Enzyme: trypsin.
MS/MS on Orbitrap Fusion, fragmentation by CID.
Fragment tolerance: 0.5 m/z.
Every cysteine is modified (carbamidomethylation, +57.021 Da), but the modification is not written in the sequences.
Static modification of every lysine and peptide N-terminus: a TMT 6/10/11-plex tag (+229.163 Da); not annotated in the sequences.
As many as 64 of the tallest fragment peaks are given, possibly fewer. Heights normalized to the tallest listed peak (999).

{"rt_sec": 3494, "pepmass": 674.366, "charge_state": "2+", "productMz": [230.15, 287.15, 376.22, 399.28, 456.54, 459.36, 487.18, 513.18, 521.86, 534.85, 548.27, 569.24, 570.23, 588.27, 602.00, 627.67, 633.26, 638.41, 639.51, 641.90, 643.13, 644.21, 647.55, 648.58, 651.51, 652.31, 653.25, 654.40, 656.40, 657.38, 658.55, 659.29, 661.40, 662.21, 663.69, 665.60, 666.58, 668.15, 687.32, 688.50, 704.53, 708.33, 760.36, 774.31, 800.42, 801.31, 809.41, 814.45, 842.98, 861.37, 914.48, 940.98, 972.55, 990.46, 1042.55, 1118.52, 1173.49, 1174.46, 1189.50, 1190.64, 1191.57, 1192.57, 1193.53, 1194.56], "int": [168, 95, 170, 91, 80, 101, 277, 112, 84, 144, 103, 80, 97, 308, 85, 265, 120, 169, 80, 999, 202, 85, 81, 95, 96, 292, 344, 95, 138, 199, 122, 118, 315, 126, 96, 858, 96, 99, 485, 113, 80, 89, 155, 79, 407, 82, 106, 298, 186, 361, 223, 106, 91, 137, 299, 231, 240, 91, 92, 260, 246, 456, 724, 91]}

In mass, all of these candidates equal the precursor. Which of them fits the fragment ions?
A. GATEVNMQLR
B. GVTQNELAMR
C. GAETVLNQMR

C, peptide GAETVLNQMR.

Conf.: firm
Identified fragments:
m/z 287.15: b(1)
m/z 487.18: b(3)
m/z 548.27: y(4)
m/z 570.23: b(4)-H2O
m/z 588.27: b(4)
m/z 661.40: y(5)
m/z 662.21: y(5) M+1
m/z 665.60: prec-H2O^2
m/z 687.32: b(5)
m/z 688.50: b(5) M+1
m/z 760.36: y(6)
m/z 800.42: b(6)
m/z 801.31: b(6) M+1
m/z 861.37: y(7)
m/z 914.48: b(7)
m/z 990.46: y(8)
m/z 1042.55: b(8)
m/z 1173.49: b(9)
m/z 1174.46: b(9) M+1